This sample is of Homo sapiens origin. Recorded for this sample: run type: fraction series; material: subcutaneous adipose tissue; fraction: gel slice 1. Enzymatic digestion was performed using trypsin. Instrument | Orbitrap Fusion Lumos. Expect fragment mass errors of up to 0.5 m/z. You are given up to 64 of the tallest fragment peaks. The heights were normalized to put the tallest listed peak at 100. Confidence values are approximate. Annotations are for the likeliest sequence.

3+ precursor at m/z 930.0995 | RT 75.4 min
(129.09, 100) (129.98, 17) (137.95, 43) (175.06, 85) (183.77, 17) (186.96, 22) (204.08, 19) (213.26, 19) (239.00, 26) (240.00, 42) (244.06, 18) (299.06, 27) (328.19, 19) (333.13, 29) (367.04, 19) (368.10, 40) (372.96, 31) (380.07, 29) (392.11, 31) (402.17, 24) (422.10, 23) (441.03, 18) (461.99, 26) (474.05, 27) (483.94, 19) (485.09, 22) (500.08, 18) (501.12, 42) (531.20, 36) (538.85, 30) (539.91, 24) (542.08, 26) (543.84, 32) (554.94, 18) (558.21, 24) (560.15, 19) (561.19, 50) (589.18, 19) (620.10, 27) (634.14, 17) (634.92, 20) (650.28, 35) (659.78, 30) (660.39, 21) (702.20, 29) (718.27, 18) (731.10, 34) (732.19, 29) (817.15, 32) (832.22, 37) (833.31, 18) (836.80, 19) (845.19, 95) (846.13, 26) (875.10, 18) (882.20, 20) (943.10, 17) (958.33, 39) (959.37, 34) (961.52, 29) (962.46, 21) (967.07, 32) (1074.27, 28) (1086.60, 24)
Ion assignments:
175.06	y1
333.13	y3
461.99	y4
561.19	y5
660.39	y6
731.10	y7
845.19	y8
958.33	y9
1086.60	y10
543.84	y10^2
129.09	b2^2
501.12	b4
239.00	b2-18
240.00	b2-17
368.10	b3-18
846.13	y8 iso1
Best hit: KQEDFM[Oxidation]TTM[Oxidation]DANEEKINAVVETGR [fairly confident]
Molecular formula: C114H186N32O45S2
Explained intensity: 38%
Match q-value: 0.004
Taxon: Homo sapiens
Order not fixed by the main ion series: K1-Q2, E3-D4, F5-E14, T22-G23